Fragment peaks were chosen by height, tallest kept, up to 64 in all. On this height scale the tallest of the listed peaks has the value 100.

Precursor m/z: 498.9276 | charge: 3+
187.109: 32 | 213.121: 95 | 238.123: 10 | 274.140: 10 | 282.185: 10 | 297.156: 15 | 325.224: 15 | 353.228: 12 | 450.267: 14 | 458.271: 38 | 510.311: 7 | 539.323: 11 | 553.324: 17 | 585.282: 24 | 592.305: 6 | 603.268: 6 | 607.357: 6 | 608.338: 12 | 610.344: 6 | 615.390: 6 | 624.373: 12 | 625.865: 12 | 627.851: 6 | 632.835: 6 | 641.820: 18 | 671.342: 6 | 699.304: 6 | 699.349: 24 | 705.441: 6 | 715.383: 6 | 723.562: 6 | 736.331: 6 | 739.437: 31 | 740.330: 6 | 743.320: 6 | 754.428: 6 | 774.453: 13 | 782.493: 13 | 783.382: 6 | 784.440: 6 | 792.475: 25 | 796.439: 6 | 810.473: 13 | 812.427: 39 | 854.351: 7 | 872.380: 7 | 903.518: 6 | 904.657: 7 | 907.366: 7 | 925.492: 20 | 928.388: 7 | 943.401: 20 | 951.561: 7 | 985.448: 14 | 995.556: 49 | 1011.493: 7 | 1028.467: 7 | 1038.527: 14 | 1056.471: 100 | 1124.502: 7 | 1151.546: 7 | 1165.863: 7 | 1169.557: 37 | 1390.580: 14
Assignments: 213.12 = y2+, 585.28 = b11++, 625.87 = y12++, 632.84 = b12-H2O++, 641.82 = b12++, 743.32 = b7+, 854.35 = b8-H2O+, 872.38 = b8+, 943.40 = b9+, 1028.47 = a10+, 1056.47 = b10+, 1151.55 = b11-H2O+, 1169.56 = b11+
First choice: DEPKSGEEALIIPP - near certain, 99%
PTMs: none | Theoretical neutral mass: 1493.7613 Da | Precursor mass error: -0.2 ppm | Explained intensity: 35% | Backbone bonds with an ion: 7 of 13 | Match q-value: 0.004

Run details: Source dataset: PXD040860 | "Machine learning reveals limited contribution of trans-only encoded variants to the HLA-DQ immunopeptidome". The sample analysed here came from Homo sapiens. Sample conditions: run type: fraction series; strain: IHW09093; material: HLA-homozygous B lymphoblastoid cells; medium: RPMI with 15% fetal bovine serum and sodium pyruvate; extract: HLA-DQ-bound peptides (SPVL3 antibody affinity eluate); fraction: RP-HPLC fraction 21. Prep note: protease digestion skipped. The measurements were made on TripleTOF 5600.